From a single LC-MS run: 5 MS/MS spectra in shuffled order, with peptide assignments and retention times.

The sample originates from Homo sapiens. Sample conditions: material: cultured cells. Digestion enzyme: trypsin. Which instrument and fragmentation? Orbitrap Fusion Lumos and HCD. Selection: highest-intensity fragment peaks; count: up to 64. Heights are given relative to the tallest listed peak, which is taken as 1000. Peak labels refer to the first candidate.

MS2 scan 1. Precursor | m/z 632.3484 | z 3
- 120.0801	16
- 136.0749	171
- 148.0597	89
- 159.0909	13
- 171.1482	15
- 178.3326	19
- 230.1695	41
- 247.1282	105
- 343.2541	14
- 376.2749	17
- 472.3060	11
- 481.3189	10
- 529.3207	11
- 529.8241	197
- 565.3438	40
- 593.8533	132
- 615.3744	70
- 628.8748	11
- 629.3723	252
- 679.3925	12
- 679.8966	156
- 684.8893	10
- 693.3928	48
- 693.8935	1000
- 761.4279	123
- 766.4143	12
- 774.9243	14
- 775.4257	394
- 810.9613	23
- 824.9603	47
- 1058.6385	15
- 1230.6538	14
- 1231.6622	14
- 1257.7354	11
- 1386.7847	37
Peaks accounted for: 136.0749: Imm-Y; 148.0597: y_1; 159.0909: Imm-W; 230.1695: tag ion; 247.1282: y_2; 343.2541: b_1; 472.3060: b_4^2; 529.8241: b_5^2; 565.3438: b_6^2; 593.8533: b_7^2; 629.3723: b_8^2; 684.8893: b_9-18^2; 693.8935: b_9^2; 766.4143: b_10-18^2; 775.4257: b_10^2; 824.9603: b_11^2; 1058.6385: b_5; 1257.7354: b_8; 1386.7847: b_9
Best candidate: (+229.16)-IK(+229.16)WGDAGAEYVVE (confidence 0.99)
RT: 69.9 min

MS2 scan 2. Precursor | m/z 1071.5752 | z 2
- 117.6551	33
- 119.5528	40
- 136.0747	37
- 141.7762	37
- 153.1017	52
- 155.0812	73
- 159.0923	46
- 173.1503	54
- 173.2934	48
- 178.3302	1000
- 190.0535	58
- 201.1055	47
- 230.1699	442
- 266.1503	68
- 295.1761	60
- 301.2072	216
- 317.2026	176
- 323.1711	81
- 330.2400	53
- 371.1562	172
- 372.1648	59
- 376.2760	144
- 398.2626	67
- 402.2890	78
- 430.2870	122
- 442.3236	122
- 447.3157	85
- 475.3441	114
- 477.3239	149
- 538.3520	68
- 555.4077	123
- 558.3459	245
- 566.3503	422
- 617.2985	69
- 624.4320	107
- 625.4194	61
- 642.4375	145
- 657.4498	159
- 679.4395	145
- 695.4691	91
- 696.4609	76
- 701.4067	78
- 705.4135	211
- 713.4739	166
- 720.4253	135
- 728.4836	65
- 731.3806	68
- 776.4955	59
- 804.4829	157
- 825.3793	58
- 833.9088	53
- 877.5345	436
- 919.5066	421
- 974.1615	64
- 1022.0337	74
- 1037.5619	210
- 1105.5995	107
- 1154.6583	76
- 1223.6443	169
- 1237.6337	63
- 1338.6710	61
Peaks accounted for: 159.0923: Imm-W; 230.1699: tag ion; 317.2026: b_1; 402.2890: a_2; 430.2870: b_2; 475.3441: y_2; 558.3459: b_3; 679.4395: y_4; 705.4135: b_4; 804.4829: b_5; 877.5345: y_6; 919.5066: b_6; 1037.5619: y_7; 1223.6443: y_8; 1338.6710: y_9
Best candidate: (+229.16)-SIQFVDWC(+57.02)PTGFK(+229.16)V (confidence 0.99)
RT: 93.2 min

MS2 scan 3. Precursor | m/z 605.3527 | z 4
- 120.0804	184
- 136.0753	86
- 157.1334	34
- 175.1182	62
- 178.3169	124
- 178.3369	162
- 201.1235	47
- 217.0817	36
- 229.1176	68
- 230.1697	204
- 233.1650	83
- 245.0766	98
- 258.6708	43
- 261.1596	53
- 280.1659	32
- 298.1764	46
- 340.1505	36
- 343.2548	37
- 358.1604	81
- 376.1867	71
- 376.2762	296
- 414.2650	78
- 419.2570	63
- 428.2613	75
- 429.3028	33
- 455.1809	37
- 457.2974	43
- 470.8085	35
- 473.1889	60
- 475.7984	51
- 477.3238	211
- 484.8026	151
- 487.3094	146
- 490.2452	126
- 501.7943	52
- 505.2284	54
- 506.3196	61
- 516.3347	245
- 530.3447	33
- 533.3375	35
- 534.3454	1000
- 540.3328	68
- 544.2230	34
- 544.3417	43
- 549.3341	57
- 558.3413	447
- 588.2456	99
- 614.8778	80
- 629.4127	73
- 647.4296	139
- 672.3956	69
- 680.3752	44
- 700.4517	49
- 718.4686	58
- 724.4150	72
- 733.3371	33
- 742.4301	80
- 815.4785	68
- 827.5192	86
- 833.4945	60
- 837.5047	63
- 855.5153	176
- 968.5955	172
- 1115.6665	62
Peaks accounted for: 120.0804: Imm-F; 201.1235: SI internal; 217.0817: DE-28 internal; 229.1176: ID internal; 230.1697: tag ion; 233.1650: IF-28 internal; 245.0766: DE internal; 258.6708: y_3-18^2; 261.1596: IF internal; 280.1659: PSI-18 internal; 298.1764: PSI internal; 340.1505: IDE-18 internal; 358.1604: IDE internal; 376.1867: FID internal; 376.2762: y_1; 419.2570: b_6-18^2; 428.2613: b_6^2; 429.3028: K(+229.16)A internal; 473.1889: DELD internal; 475.7984: b_7-18^2; 477.3238: y_2; 484.8026: b_7^2; 487.3094: b_2; 505.2284: FIDE internal; 516.3347: y_3-18; 534.3454: y_3; 540.3328: b_3-18; 549.3341: b_8-18^2; 558.3413: b_3; 614.8778: b_9^2; 629.4127: y_4-18; 647.4296: y_4; 672.3956: b_10^2; 700.4517: y_5-18; 718.4686: y_5; 724.4150: b_5-18; 742.4301: b_5; 815.4785: y_6-18; 827.5192: a_6; 833.4945: y_6; 837.5047: b_6-18; 855.5153: b_6; 968.5955: b_7; 1115.6665: b_8
Best candidate: EK(+229.16)APSIIFIDELDAIGTK(+229.16) (confidence 0.98)
RT: 90.0 min

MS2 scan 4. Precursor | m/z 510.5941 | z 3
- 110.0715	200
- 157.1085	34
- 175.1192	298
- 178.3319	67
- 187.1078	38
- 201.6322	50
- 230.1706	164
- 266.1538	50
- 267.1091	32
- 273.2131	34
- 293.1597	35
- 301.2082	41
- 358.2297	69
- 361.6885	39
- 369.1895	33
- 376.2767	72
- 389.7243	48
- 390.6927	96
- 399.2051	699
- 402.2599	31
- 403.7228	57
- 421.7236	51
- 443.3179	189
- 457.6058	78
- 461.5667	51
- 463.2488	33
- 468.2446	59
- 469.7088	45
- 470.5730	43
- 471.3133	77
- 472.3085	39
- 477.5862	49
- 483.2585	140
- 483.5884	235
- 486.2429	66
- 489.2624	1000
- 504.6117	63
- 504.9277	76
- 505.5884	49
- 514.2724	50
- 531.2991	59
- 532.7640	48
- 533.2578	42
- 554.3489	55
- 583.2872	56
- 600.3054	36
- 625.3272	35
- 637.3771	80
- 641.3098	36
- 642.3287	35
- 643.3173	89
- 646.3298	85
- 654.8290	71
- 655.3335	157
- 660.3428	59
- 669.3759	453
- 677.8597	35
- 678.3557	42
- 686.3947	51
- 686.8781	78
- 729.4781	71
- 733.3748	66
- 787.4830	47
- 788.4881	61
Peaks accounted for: 110.0715: Imm-H; 157.1085: y_1-18; 175.1192: y_1; 201.6322: y_3^2; 230.1706: tag ion; 266.1538: y_4^2; 273.2131: a_1; 301.2082: b_1; 358.2297: b_2; 390.6927: y_6-17^2; 399.2051: y_6^2; 402.2599: y_3; 443.3179: a_3; 471.3133: b_3; 489.2624: prec-64^3; 514.2724: y_4-17; 531.2991: y_4; 554.3489: b_4-64; 642.3287: y_5-18; 643.3173: y_5-17; 660.3428: y_5; 669.3759: b_5-64; 733.3748: b_5
Best candidate: (+229.16)-AGIM(+15.99)DHEEARR (confidence 0.99)
RT: 17.6 min

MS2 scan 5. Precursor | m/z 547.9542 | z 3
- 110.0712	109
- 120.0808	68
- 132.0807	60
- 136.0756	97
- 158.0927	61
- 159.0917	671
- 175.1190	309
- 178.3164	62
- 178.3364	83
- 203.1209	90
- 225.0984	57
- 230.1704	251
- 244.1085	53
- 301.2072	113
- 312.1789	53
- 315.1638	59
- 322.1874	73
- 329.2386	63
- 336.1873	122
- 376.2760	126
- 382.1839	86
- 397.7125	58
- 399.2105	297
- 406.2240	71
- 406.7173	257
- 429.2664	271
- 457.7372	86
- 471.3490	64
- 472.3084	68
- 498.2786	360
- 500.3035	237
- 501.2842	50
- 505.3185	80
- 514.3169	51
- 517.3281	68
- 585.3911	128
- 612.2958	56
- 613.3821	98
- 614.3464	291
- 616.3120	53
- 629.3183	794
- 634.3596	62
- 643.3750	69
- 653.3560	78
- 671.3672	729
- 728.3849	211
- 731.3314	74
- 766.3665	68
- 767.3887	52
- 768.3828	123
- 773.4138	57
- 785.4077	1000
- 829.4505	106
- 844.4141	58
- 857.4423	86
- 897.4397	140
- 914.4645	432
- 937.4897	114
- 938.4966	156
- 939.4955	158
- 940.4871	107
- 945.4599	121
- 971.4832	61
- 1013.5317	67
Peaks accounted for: 110.0712: Imm-H; 158.0927: y_1-17; 159.0917: Imm-W; 175.1190: y_1; 225.0984: SH internal; 230.1704: tag ion; 244.1085: GW internal; 301.2072: b_1; 312.1789: y_2; 315.1638: y_5^2; 382.1839: y_3-17; 399.2105: y_3; 429.2664: b_2; 472.3084: a_3; 498.2786: y_4; 500.3035: b_3; 612.2958: y_5-17; 614.3464: b_4; 629.3183: y_5; 643.3750: a_5; 653.3560: b_5-18; 671.3672: b_5; 728.3849: y_6; 768.3828: y_7-17; 785.4077: y_7; 829.4505: a_6; 857.4423: b_6; 897.4397: b_7-17; 914.4645: b_7; 971.4832: y_8; 1013.5317: b_8
Best candidate: (+229.16)-AQANGWGVMVSHR (confidence 0.99)
RT: 37.2 min